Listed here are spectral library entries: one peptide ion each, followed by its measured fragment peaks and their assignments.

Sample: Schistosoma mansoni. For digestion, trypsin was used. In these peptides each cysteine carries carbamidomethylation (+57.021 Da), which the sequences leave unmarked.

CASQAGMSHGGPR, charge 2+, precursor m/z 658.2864
101.071, 3 = immonium Q | 105.066, 2
110.072, 5 = immonium H | 113.071, 6
129.102, 5 | 133.043, 11 = a1+
141.066, 11 | 161.038, 2
187.053, 5 | 198.888, 2
198.900, 3 | 204.080, 45 = a2+
216.098, 7 = internal SQ | 232.075, 31 = b2+
301.097, 7 = b3-H2O+ | 318.123, 4
319.107, 13 = b3+ | 329.194, 7 = y3+
336.134, 6 | 386.215, 11 = y4+
401.979, 2 | 412.129, 2
429.157, 2 = b4-H2O+ | 447.166, 2 = b4+
523.272, 11 = y5+ | 610.307, 25 = y6+
741.344, 13 = y7+ | 780.360, 3 = y8-H2O+
798.367, 100 = y8+ | 830.198, 2
852.381, 2 = y9-NH3+ | 869.406, 91 = y9+
980.437, 11 = y10-NH3+ | 997.462, 27 = y10+
1026.006, 3 | 1049.460, 2
1067.468, 7 = y11-NH3+ | 1084.496, 62 = y11+
1091.834, 2 | 1138.512, 3 = y12-NH3+
Match probability: 99%

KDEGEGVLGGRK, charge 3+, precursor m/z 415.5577
86.096, 35 = immonium L/I | 101.071, 6
102.055, 3 = immonium E | 110.072, 7
120.081, 100 | 129.066, 3
129.102, 19 = y1-H2O+ | 130.086, 4 = y1-NH3+
136.076, 38 | 147.113, 6 = y1+
172.071, 4 | 198.088, 3
198.699, 4 | 205.101, 5
217.098, 7 | 244.130, 4 = b2+
289.162, 16 | 298.096, 7
301.152, 3 | 307.143, 10
344.977, 3 | 385.130, 3
400.230, 3 = y4-NH3+ | 402.246, 13
412.183, 2 = b4-H2O+ | 417.257, 54 = y4+
444.202, 8 | 489.179, 3
513.315, 4 = y5-NH3+ | 530.341, 49 = y5+
559.237, 5 = b5+ | 598.244, 5 = b6-H2O+
604.233, 11 | 616.257, 21 = b6+
686.431, 4 = y7+ | 687.333, 3 = a7+
691.266, 26 | 715.326, 16 = b7+
733.355, 5 | 854.328, 13
Match probability: 99%